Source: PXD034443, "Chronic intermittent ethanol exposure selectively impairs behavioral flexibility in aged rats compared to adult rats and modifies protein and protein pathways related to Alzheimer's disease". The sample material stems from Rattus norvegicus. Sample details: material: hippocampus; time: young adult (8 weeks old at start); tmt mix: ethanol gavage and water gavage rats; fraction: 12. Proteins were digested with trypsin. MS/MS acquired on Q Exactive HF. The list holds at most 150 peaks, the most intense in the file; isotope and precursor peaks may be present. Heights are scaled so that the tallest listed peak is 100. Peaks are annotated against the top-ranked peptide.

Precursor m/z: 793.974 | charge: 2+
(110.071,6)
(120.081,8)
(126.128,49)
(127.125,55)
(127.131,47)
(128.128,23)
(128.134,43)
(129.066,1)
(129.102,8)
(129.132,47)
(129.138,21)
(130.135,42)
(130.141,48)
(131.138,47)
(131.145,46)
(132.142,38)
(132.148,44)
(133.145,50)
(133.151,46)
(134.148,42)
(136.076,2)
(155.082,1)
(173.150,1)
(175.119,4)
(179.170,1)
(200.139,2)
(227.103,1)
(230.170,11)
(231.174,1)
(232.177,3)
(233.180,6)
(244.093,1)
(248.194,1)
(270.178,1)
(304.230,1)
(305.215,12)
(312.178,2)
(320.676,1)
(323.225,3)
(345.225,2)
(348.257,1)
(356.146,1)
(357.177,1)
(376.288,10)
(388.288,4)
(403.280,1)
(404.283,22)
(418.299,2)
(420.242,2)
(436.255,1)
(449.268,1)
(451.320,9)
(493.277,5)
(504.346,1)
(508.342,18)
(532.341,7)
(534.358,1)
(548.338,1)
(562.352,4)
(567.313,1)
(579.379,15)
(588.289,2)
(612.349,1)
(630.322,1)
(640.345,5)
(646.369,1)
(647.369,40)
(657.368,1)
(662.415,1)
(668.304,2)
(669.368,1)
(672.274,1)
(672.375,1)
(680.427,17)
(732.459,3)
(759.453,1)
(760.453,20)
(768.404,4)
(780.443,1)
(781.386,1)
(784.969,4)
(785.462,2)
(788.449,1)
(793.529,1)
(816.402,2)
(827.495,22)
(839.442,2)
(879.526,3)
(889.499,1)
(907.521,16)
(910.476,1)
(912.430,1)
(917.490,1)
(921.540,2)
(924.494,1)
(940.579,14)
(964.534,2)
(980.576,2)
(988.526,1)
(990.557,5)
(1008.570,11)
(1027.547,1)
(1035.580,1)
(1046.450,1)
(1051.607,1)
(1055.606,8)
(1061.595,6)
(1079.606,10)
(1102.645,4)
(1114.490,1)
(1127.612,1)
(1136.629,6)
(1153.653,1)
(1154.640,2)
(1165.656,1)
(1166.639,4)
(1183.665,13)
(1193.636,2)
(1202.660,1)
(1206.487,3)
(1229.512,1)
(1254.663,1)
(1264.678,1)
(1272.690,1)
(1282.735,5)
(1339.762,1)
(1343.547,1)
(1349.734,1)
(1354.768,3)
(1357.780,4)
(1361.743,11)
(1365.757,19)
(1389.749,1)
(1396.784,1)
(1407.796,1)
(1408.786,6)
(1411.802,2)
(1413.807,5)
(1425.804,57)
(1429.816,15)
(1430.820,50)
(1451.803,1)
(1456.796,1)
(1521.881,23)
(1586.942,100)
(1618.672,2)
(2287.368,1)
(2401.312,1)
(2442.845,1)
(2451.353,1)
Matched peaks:
451.320 y1
508.342 y2
579.379 y3
680.427 y4
827.495 y5
940.579 y6
1055.606 y7
1183.665 y8
404.283 b1
532.341 b2
647.369 b3
760.453 b4
907.521 b5
1008.570 b6
1079.606 b7
1136.629 b8
562.352 y3-NH3
662.415 y4-H2O
1165.656 y8-H2O
1166.639 y8-NH3
990.557 b6-H2O
1061.595 b7-H2O
376.288 a1
504.346 a2
732.459 a4
879.526 a5
980.576 a6
1051.607 a7
784.969 parent-H2O^2
1586.942 parent
129.066 AG internal
244.093 QD internal
357.177 QDI internal
120.081 Imm-F
305.215 cleaved tag
126.128 tag reporter
127.125 tag reporter
127.131 tag reporter
128.128 tag reporter
128.134 tag reporter
129.132 tag reporter
129.138 tag reporter
130.135 tag reporter
130.141 tag reporter
131.138 tag reporter
131.145 tag reporter
132.142 tag reporter
132.148 tag reporter
133.145 tag reporter
133.151 tag reporter
134.148 tag reporter
Interpretation: [TMTpro]-VQDIFTAGK[TMTpro] - high, 99%
Modified residues: a TMTpro tag on the N-terminus and a TMTpro tag on K9; Elemental formula: C60[13C]14H121N13[15N]4O20; Calculated monoisotopic mass: 1585.9325 Da; Bonds covered: 8 of 8; Protein match: Large neutral amino acids transporter small subunit 2 (Slc7a8, Q9WVR6); Position in protein: 187-195; Taxon: Rattus norvegicus